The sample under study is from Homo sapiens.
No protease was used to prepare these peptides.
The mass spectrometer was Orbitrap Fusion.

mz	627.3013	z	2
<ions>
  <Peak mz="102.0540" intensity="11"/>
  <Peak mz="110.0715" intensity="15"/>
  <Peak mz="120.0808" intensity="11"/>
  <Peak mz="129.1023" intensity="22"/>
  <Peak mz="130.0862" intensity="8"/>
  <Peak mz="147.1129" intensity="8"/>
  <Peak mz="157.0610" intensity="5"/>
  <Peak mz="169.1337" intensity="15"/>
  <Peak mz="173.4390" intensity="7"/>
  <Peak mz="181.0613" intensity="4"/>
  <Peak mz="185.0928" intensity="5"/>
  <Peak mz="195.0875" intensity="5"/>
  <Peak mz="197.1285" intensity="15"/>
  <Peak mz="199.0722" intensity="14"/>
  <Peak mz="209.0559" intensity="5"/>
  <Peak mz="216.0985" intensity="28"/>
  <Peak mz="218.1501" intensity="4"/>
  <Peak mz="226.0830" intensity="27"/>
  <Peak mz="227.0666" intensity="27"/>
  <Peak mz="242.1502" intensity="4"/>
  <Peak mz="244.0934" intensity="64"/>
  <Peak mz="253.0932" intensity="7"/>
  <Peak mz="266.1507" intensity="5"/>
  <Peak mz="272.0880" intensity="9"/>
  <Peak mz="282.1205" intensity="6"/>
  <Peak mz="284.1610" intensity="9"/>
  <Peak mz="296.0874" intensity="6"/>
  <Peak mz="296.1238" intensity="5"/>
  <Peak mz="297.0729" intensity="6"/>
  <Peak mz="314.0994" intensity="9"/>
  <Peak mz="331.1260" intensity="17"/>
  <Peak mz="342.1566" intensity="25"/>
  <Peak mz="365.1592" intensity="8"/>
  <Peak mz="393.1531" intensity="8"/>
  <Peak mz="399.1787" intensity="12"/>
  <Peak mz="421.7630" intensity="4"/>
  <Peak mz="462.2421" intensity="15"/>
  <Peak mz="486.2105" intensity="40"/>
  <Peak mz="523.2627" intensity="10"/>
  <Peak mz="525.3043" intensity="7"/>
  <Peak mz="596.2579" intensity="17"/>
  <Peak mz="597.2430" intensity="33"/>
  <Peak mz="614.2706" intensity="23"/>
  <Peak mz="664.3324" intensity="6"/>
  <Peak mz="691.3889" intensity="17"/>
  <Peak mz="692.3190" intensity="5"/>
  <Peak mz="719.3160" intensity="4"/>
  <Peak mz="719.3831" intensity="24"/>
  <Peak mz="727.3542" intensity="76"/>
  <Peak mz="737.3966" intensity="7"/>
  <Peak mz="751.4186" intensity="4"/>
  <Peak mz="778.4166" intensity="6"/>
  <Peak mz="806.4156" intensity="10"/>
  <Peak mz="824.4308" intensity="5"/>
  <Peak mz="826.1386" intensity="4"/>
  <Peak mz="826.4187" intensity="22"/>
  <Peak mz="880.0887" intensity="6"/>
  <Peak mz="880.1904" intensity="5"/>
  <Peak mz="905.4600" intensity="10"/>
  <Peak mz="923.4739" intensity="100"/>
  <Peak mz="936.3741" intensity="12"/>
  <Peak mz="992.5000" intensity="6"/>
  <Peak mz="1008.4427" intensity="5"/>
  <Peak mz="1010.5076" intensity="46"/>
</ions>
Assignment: NESPVLQSGHW
ID confidence: very strong
Close rivals: none in contention
Mods: none | Formula: C55H80N16O18 | Calculated mass: 1252.5836 Da | Precursor mass error: +3.5 ppm | Bond coverage: 8 of 10 | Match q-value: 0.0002
Assigned peaks:
342.16  y2
399.18  y3
486.21  y4
614.27  y5
727.35  y6
826.42  y7
923.47  y8
462.24  y8²⁺
1010.51  y9
244.09  b2
331.13  b3
596.26  y5-H2O
597.24  y5-NH3
905.46  y8-H2O
992.50  y9-H2O
226.08  b2-H2O
227.07  b2-NH3
314.10  b3-NH3
216.10  a2
169.13  internal-PV-CO
185.09  internal-SP
195.09  internal-GH
197.13  internal-PV
242.15  internal-LQ
266.15  internal-SPV-H2O
282.12  internal-SGH
284.16  internal-SPV
525.30  internal-PVLQS
102.05  imm. E
110.07  imm. H